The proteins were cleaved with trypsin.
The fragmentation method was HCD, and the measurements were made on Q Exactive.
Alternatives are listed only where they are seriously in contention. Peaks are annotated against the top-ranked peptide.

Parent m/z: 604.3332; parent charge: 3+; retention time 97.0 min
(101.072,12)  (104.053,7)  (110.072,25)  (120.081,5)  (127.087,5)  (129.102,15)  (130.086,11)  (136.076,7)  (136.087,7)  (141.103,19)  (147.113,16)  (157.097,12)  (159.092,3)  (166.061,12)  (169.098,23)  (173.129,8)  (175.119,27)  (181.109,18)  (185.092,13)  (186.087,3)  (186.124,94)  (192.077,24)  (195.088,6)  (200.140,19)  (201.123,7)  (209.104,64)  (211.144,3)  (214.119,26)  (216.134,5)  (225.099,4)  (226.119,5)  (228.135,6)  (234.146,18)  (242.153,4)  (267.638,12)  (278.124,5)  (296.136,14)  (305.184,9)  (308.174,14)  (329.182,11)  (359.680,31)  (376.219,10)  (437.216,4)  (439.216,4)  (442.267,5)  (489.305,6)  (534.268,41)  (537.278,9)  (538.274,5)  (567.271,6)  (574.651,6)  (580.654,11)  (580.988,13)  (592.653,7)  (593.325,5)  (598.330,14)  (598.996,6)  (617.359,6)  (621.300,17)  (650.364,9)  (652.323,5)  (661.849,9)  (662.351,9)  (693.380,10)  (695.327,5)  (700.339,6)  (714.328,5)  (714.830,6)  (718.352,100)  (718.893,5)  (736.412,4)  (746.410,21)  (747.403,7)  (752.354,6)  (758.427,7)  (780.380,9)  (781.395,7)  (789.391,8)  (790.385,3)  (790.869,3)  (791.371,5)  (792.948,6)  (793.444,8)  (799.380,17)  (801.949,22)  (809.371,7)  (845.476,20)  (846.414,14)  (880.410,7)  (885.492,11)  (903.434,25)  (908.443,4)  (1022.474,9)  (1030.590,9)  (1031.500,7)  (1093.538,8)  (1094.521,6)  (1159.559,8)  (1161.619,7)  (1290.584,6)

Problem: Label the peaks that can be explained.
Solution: y1 = 147.113; y2 = 234.146; y3 = 305.184; y4 = 376.219; y5 = 489.305; y6 = 617.359; y7 = 746.410; y8 = 845.476; y9 = 1030.590; y10 = 1161.619; y13++ = 758.427; y14++ = 801.949; y15+++ = 580.654; b2 = 209.104; b3 = 296.136; b5 = 537.278; b6 = 650.364; b7 = 781.395; b11++ = 661.849; y1-H2O = 129.102; y1-NH3 = 130.086; y2-H2O = 216.134; y12-NH3++ = 693.380; y14-H2O++ = 792.948; y14-NH3++ = 793.444; b3-H2O = 278.124; a2 = 181.109; p-H2O+++ = 598.330; int. SIQ = 329.182; int. SIQI = 442.267; Q immonium = 101.072; M immonium = 104.053; H immonium = 110.072; y15+++ M+1 = 580.988; b11++ M+1 = 662.351

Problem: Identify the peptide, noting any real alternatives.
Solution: AHSIQIMK(cam)VEQIAASK, high